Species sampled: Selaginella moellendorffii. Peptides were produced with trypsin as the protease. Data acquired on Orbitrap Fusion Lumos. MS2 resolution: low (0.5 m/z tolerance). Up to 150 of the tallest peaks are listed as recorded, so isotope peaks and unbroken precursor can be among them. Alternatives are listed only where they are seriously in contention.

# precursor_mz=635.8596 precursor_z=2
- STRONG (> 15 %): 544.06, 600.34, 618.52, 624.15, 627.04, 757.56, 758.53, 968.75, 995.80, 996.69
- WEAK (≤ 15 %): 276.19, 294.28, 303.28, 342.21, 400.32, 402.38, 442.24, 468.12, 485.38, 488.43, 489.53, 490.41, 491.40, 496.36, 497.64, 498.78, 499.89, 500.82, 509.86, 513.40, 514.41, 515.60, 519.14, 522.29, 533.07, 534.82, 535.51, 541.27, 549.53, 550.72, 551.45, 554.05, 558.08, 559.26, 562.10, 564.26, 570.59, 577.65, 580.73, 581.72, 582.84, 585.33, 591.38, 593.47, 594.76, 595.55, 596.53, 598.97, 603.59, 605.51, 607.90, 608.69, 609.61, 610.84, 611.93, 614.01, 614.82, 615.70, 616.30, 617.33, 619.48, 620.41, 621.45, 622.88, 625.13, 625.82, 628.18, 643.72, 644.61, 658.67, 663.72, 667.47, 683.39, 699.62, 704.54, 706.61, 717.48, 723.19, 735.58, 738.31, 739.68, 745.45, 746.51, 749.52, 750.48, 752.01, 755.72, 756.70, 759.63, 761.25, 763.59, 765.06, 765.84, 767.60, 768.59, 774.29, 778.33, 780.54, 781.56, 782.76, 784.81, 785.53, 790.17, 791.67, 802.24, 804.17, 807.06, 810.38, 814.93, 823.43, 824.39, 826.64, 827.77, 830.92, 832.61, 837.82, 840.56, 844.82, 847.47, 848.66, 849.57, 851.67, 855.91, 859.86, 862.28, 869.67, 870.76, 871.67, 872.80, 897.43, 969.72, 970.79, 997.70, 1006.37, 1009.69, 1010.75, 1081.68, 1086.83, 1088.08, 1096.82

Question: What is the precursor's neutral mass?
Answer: That works out to 1269.705 Da: (m/z − 1.00728) × 2.

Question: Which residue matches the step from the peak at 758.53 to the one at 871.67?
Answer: The residue mass of leucine or isoleucine (L/I) is 113.08, which matches the gap of 113.14.

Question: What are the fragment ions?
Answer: y3+ at 303.28, b4+ at 400.32, y4+ at 402.38, b5-NH3+ at 496.36, b5+ at 513.40, b5+ M+1 at 514.41, y5+ at 515.60, y10++ at 544.06, prec-H2O++ at 627.04, y7+ at 758.53, y7+ M+1 at 759.63, b8+ at 869.67, b8+ M+1 at 870.76, y8+ at 871.67, y8+ M+1 at 872.80, b9+ at 968.75, b9+ M+1 at 969.72, y10+ at 1086.83

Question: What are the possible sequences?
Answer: IASQLDQLVGAR
Conf.: secure